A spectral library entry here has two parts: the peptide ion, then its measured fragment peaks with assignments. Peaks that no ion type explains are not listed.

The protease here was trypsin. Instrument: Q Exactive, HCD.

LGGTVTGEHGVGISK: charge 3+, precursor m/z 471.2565
- 143.117 | 14 [a2]
- 147.112 | 42 [y1]
- 171.113 | 61 [b2]
- 198.087 | 15 [GGT-H2O internal]
- 216.097 | 41 [GGT internal]
- 216.134 | 8 [y2-H2O]
- 228.134 | 9 [b3]
- 234.145 | 61 [y2]
- 240.134 | 12 [GTV-H2O internal]
- 258.142 | 8 [GTV internal]
- 349.204 | 9 [y7++]
- 404.253 | 14 [y4]
- 492.758 | 47 [y10++]
- 533.273 | 8 [b12++]
- 560.337 | 55 [y6]
- 621.320 | 10 [y13++]
- 641.332 | 13 [y14-NH3++]
- 649.838 | 43 [y14++]
- 697.399 | 43 [y7]
- 883.459 | 64 [y9]
- 966.518 | 12 [y10-H2O]
- 984.513 | 100 [y10]
Assignment confidence: 99%

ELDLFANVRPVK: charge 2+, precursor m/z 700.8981
- 147.112 | 10 [y1]
- 197.128 | 14 [PV internal]
- 215.139 | 59 [a2]
- 225.123 | 16 [b2-H2O]
- 340.151 | 44 [b3-H2O]
- 358.161 | 41 [b3]
- 499.336 | 15 [y4]
- 522.329 | 9 [y9++]
- 598.396 | 12 [y5]
- 712.448 | 36 [y6]
- 783.483 | 100 [y7]
- 930.557 | 83 [y8]
- 1043.640 | 14 [y9]
- 1158.669 | 35 [y10]
- 1159.673 | 39 [y10 M+1]
Assignment confidence: 99%